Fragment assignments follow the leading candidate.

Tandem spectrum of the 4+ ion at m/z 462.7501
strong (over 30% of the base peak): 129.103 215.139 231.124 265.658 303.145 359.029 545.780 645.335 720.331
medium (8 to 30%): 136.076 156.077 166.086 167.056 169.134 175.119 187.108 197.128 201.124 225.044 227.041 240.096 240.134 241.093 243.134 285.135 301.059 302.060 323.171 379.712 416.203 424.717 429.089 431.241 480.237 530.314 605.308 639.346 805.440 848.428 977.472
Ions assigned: 416.203 = y6-NH3++ | 424.717 = y6++ | 480.237 = b5-H2O | 545.780 = y8++ | 848.428 = y6 | 977.472 = y7
Candidates, best first:
1. APESLFLLEEMRERK (confidence 0.90)
Calculated mass: 1846.9611 Da | Precursor mass error: +5.5 ppm | Matched intensity: 11% | Bond coverage: 3 of 14 | From protein: Unconventional myosin-Ie (MYO1E, Q12965) | Organism: Homo sapiens | Precursor neutral mass: 1846.971 Da | Residues the ladder does not order: A1-L7, E10-K15

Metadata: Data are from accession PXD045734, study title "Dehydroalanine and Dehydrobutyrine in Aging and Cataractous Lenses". Organism of origin: Homo sapiens. Sample conditions: material: lens fiber cells; extract: urea-insoluble fraction; lens region: cortex. The digesting enzyme was trypsin. The measurements used Q Exactive as the mass spectrometer and HCD for fragmentation.